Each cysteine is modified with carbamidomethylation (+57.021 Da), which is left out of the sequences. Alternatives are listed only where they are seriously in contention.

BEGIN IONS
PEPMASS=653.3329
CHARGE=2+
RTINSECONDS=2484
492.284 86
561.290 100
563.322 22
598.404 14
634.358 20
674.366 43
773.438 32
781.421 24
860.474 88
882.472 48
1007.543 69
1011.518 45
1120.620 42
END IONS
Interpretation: FFETFAAPFTK, probability 99%
Formula: C66H88N12O16 | Theoretical neutral mass: 1304.6441 Da | Explained intensity: 39% | Backbone bonds with an ion: 6 of 10 | Precursor neutral mass: 1304.651 Da | Order not fixed by the main ion series: P8-K11
Ions assigned: 492.284 [y4], 882.472 [y8], 1011.518 [y9], 781.421 [y7], 563.322 [y5], 634.358 [y6]

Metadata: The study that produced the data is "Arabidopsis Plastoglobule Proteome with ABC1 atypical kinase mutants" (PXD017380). Organism: Arabidopsis thaliana. Sample details: strain: Col-0; time: 2.5 weeks growth; medium: soil, 16 hour photoperiod. Peptides were generated by digestion with trypsin. Spectrometer: Q Exactive.